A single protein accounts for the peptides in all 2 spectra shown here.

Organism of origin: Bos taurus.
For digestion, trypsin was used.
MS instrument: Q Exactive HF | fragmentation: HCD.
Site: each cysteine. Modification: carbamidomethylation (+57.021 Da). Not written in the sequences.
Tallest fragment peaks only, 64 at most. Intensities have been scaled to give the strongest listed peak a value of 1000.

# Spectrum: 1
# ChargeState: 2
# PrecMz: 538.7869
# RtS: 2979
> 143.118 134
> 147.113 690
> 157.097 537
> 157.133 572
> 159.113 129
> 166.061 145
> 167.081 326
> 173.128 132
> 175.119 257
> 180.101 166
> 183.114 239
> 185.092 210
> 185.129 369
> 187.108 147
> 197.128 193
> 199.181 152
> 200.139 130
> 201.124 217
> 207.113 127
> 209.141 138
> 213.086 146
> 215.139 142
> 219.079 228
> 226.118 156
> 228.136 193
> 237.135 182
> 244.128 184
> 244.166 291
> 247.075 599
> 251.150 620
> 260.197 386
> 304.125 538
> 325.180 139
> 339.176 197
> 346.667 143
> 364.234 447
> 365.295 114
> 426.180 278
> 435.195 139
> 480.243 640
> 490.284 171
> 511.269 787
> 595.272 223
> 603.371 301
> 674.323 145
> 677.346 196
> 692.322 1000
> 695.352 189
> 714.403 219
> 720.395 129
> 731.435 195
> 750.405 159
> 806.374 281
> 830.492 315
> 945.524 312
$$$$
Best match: MDVQLTELK (high)
Assignments:
147.113 → y1
219.079 → a2
237.135 → y4-NH3 2+
247.075 → b2
260.197 → y2
490.284 → y4
603.371 → y5
714.403 → y6-NH3
731.435 → y6
830.492 → y7
945.524 → y8

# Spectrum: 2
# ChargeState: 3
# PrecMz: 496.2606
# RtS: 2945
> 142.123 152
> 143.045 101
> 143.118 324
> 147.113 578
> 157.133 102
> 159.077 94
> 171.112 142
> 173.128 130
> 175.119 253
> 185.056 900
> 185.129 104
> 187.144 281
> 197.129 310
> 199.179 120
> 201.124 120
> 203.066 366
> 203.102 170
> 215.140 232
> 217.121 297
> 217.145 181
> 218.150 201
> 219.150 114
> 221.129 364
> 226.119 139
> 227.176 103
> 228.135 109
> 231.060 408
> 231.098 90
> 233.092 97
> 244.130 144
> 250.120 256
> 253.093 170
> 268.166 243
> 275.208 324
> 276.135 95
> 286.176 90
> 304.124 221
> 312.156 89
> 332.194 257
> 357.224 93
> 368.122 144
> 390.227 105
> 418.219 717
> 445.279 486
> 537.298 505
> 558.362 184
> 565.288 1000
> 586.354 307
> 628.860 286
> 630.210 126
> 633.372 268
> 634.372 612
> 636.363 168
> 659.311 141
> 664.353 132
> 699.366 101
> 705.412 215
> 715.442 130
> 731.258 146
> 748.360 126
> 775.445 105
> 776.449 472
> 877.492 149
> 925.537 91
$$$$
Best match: DDSLRPNMILNAK (high)
Assignments:
147.113 → y1
201.124 → y2-NH3
203.066 → a2
218.150 → y2
231.060 → b2
332.194 → y3
445.279 → y4
558.362 → y5
628.860 → y11 2+

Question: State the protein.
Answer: Vacuolar protein sorting 13 homolog C (VPS13C, E1BPX1).